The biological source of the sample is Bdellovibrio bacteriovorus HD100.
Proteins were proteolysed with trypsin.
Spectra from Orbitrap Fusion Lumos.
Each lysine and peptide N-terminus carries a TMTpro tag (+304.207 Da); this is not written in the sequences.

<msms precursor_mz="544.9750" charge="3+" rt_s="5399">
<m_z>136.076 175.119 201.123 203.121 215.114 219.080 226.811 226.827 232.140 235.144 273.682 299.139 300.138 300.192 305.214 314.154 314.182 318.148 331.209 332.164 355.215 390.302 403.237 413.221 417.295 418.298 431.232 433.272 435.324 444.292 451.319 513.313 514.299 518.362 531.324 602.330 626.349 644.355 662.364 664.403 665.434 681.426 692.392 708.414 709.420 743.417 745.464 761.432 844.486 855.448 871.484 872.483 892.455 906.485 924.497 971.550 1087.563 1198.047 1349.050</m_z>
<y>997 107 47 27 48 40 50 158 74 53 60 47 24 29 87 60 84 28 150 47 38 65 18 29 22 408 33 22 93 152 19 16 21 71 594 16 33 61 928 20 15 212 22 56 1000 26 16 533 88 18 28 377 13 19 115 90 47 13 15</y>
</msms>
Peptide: LQYYVMSIVGR 0.65 or LQYYVMSLVGR 0.35
Mass alone cannot separate the I and L versions.
Precursor neutral mass: 1631.903 Da
Fragment matches (first sequence):
* 175.119 = y_1
* 232.140 = y_2
* 331.209 = y_3
* 444.292 = y_4
* 531.324 = y_5
* 662.364 = y_6
* 761.432 = y_7
* 924.497 = y_8
* 1087.563 = y_9
* 418.298 = b_1
* 709.420 = b_3
* 872.483 = b_4
* 971.550 = b_5
* 215.114 = y_2-NH3
* 314.182 = y_3-NH3
* 513.313 = y_5-H2O
* 514.299 = y_5-NH3
* 644.355 = y_6-H2O
* 743.417 = y_7-H2O
* 906.485 = y_8-H2O
* 692.392 = b_3-NH3
* 855.448 = b_4-NH3
* 390.302 = a_1
* 518.362 = a_2
* 681.426 = a_3
* 844.486 = a_4
* 201.123 = int SI
* 219.080 = int MS
* 300.138 = int VMS-H2O
* 300.192 = int SIV
* 314.154 = int MSI-H2O
* 318.148 = int VMS
* 332.164 = int MSI
* 431.232 = int VMSI
* 136.076 = imm. Y
* 305.214 = whole tag